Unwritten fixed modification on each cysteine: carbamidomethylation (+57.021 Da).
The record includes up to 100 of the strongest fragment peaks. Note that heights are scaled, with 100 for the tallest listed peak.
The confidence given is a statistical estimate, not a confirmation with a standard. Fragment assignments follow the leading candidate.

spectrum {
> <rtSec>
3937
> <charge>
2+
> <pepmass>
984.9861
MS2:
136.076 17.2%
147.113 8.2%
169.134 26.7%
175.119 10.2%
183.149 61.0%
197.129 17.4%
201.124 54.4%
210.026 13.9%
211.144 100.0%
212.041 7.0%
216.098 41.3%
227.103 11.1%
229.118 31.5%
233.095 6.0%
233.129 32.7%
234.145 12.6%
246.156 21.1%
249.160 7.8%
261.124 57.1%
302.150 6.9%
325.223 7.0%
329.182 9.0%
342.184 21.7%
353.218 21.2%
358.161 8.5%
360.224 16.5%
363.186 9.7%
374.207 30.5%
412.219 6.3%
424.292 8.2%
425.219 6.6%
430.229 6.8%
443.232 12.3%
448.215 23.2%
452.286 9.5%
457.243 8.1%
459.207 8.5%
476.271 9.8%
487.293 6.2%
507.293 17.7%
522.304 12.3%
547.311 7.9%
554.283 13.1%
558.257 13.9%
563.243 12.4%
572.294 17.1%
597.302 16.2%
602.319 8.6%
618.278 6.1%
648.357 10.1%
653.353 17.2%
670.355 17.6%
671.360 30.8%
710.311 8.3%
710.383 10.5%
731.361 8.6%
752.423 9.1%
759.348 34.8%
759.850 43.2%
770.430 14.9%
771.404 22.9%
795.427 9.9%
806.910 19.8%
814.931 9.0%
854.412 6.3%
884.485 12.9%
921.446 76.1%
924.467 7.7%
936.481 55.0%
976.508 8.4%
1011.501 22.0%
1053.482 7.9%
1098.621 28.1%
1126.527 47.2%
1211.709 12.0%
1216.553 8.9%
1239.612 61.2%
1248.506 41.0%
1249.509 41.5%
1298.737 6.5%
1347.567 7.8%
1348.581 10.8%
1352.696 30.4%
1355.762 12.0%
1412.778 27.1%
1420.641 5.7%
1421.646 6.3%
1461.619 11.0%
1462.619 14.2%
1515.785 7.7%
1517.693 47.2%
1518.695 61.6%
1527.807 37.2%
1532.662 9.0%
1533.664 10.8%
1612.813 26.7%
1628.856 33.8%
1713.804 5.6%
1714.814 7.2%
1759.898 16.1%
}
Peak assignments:
ion	m/z
y1	175.119
y2	246.156
y4	448.215
y5	563.243
y6	710.311
y9	1053.482
y10	1216.553
y12	1420.641
y13	1517.693
y13^2+	759.348
y15	1713.804
b4	353.218
b5	452.286
a4	325.223
a5	424.292
immonium Y	136.076
y13^2+ M+1	759.850
y12 M+1	1421.646
y13 M+1	1518.695
y15 M+1	1714.814
Best candidate: VGVPVPGFYTELFN(deam)SDAR (90%)
PTMs: deamidation on N14; Formula: C91H133N21O28; Mass error: -2.7 ppm; Intensity explained: 18%; Bonds covered: 11 of 17; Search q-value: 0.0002; Source protein: 1,4-alpha-glucan branching enzyme GlgB (glgB, P52981); Measured neutral mass: 1967.958 Da

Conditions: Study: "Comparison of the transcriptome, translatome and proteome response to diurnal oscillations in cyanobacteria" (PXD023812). The sample analysed here came from Synechocystis sp. PCC 6803 substr. GT-I. Digestion protease: trypsin. Tandem mass spectra were obtained on Q Exactive HF by means of HCD fragmentation.